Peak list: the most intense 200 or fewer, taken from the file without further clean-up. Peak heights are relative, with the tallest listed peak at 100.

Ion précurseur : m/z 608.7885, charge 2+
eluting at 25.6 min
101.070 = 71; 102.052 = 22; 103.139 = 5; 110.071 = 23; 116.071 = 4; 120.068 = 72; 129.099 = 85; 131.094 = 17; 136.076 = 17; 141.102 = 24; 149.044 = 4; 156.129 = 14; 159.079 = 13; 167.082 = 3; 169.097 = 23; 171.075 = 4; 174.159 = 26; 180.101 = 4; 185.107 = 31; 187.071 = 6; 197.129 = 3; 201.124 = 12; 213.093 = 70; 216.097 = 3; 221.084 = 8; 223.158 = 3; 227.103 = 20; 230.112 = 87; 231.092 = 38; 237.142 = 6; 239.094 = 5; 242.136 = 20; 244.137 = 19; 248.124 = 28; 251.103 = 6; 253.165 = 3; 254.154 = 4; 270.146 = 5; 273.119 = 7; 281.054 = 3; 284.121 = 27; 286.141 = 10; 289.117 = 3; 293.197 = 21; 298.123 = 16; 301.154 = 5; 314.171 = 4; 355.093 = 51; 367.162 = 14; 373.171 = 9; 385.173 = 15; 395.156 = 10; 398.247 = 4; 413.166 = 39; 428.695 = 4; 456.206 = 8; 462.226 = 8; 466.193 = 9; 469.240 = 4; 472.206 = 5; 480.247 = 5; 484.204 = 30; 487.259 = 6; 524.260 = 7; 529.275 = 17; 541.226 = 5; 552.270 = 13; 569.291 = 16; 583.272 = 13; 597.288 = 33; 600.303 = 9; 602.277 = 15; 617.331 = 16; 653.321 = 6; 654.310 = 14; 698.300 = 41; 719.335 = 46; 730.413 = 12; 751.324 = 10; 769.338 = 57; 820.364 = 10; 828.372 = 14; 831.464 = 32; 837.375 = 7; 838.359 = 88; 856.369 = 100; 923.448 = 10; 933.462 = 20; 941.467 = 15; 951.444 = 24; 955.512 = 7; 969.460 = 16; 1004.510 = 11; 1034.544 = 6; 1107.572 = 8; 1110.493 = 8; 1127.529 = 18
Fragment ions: 120.068 = y1 +T, 248.124 = y2 +Q, 169.097 = b2 +AP, 484.204 = b5 +EGE, 597.288 = b6 +L, 654.310 = b7 +G, 769.338 = b8 +D, 856.369 = b9 +S, 969.460 = b10 +L, 230.112 = y2-H2O, 602.277 = y6-H2O, 1127.529 = y11-H2O, 466.193 = b5-H2O, 751.324 = b8-H2O, 838.359 = b9-H2O, 951.444 = b10-H2O, 141.102 = a2, 270.146 = a3, 456.206 = a5, 569.291 = a6, 828.372 = a9, 286.141 = internal LGD, 373.171 = internal LGDS, 413.166 = internal PEGE, 583.272 = internal PEGELG, 101.070 = immonium Q
Sequence: APEGELGDSLQT
Assignment confidence: 0.99
Modified residues: none
Mass error: +0.4 ppm
Intensity explained: 45%
Bonds covered: 8 of 11
Neutral mass: 1215.562 Da
Cleavage: one end was not made by the enzyme
Stretches of unproven order: A1-P2, E3-E5

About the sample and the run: Digestion protease: trypsin.